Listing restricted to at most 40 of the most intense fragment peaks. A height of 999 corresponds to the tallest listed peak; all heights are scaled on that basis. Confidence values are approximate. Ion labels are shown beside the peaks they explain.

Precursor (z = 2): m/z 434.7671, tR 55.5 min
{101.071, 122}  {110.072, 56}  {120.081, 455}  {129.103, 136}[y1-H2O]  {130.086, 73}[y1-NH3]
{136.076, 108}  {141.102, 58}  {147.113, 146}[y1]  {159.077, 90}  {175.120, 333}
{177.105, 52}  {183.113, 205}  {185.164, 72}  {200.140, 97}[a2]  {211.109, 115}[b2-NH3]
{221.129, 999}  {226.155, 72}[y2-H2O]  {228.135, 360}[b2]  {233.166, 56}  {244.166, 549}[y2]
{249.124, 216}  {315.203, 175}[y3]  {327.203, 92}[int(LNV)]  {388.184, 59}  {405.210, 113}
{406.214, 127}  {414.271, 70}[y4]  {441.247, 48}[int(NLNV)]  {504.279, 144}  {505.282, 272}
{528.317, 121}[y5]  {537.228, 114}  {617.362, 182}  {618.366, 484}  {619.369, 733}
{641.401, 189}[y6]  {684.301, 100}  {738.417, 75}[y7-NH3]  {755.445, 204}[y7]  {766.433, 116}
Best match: LNLNVAPK (confident)
Error: +2.1 ppm
Bond coverage: 7 of 7
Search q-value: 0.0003
From protein: Sphingomyelin phosphodiesterase (A0A8R1WGR6)
Position in protein: 249-256
Order not shown by the fragments: none

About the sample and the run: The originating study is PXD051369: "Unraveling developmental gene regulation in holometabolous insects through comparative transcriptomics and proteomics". The sample was obtained from Bombyx mori. Sample conditions: material: whole animal; time: pupa, day 3 post-pupation; stage: pupa. Proteolysis: trypsin. For these measurements the instrument was Orbitrap Exploris 480 and fragmentation was done by HCD.